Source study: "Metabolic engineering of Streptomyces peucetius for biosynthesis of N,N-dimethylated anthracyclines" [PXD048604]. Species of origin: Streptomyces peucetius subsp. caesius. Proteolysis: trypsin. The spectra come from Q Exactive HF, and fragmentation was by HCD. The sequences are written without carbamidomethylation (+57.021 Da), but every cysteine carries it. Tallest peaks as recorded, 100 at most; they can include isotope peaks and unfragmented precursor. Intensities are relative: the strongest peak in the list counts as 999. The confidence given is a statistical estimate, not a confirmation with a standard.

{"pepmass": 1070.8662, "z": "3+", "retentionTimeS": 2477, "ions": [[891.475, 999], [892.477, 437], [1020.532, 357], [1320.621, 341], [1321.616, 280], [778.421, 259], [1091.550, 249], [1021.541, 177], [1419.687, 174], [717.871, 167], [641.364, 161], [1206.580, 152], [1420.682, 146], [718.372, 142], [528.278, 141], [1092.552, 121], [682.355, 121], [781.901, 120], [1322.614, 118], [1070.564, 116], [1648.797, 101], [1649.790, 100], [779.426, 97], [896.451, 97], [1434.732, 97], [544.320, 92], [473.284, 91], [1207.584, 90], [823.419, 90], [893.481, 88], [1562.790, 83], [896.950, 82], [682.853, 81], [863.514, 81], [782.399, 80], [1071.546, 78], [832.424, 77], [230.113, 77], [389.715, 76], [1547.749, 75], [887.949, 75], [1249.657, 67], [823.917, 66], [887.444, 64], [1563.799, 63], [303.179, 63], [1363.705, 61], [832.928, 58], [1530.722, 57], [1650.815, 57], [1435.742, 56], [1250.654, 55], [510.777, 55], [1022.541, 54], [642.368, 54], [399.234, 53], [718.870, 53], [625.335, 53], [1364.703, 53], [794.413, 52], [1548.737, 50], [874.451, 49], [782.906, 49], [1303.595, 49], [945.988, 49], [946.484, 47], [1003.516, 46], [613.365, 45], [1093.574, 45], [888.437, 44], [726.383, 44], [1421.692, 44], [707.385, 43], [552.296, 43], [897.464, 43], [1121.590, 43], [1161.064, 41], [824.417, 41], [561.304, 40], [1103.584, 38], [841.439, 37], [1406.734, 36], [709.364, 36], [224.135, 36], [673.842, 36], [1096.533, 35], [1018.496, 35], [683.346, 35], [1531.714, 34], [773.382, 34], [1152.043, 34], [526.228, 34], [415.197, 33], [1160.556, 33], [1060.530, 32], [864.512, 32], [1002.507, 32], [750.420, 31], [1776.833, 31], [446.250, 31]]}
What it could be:
- RIEELHLETQNAQTQVNDAEPSYAGLGAR [firm]
Modifications: none; Chemical formula: C135H216N42O49; Cleavages seen: 22 of 28; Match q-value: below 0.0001; Stretches of unproven order: R1-E3, A19-E20, G25-L26, G27-R29
Peaks accounted for:
m/z 230.113: internal TQ
m/z 303.179: y3
m/z 389.715: b6(2+)
m/z 399.234: b3
m/z 415.197: internal TQNA
m/z 446.250: b7(2+)
m/z 473.284: y5
m/z 510.777: b8(2+)
m/z 528.278: b4
m/z 544.320: y6
m/z 552.296: b9-H2O(2+)
m/z 561.304: b9(2+)
m/z 613.365: a5
m/z 625.335: b10(2+)
m/z 641.364: b5
m/z 642.368: b5 iso1
m/z 673.842: b11-NH3(2+)
m/z 682.355: b11(2+)
m/z 682.853: b11(2+) iso1
m/z 707.385: y7
m/z 709.364: b12-NH3(2+)
m/z 717.871: b12(2+)
m/z 718.372: b12(2+) iso1
m/z 718.870: b12(2+) iso2
m/z 773.382: b13-NH3(2+)
m/z 778.421: b6
m/z 779.426: b6 iso1
m/z 781.901: b13(2+)
m/z 782.399: b13(2+) iso1
m/z 782.906: b13(2+) iso2
m/z 794.413: y8
m/z 823.419: b14-H2O(2+)
m/z 823.917: b14-H2O(2+) iso1
m/z 824.417: b14-H2O(2+) iso2
m/z 832.424: b14(2+)
m/z 832.928: b14(2+) iso1
m/z 874.451: y9-NH3
m/z 887.444: b15-H2O(2+)
m/z 887.949: b15-H2O(2+) iso1
m/z 891.475: y9
m/z 892.477: y9 iso1
m/z 893.481: y9 iso2
m/z 896.451: b15(2+)
m/z 896.950: b15(2+) iso1
m/z 945.988: b16(2+)
m/z 946.484: b16(2+) iso1
m/z 1002.507: y10-H2O
m/z 1003.516: b8-NH3
m/z 1060.530: b18(2+)
m/z 1091.550: y11
m/z 1092.552: y11 iso1
m/z 1103.584: b9-H2O
m/z 1121.590: b9
m/z 1152.043: b20-NH3(2+)
m/z 1160.556: b20(2+)
m/z 1161.064: b20(2+) iso1
m/z 1206.580: y12
m/z 1207.584: y12 iso1
m/z 1249.657: b10
m/z 1250.654: b10 iso1
m/z 1303.595: y13-NH3
m/z 1320.621: y13
m/z 1321.616: y13 iso1
m/z 1322.614: y13 iso2
m/z 1363.705: b11
m/z 1364.703: b11 iso1
m/z 1406.734: a12
m/z 1419.687: y14
m/z 1420.682: y14 iso1
m/z 1421.692: y14 iso2
m/z 1434.732: b12
m/z 1435.742: b12 iso1
m/z 1530.722: y15-NH3
m/z 1531.714: y15-NH3 iso1
m/z 1547.749: y15
m/z 1562.790: b13
m/z 1563.799: b13 iso1
m/z 1648.797: y16
m/z 1649.790: y16 iso1
m/z 1776.833: y17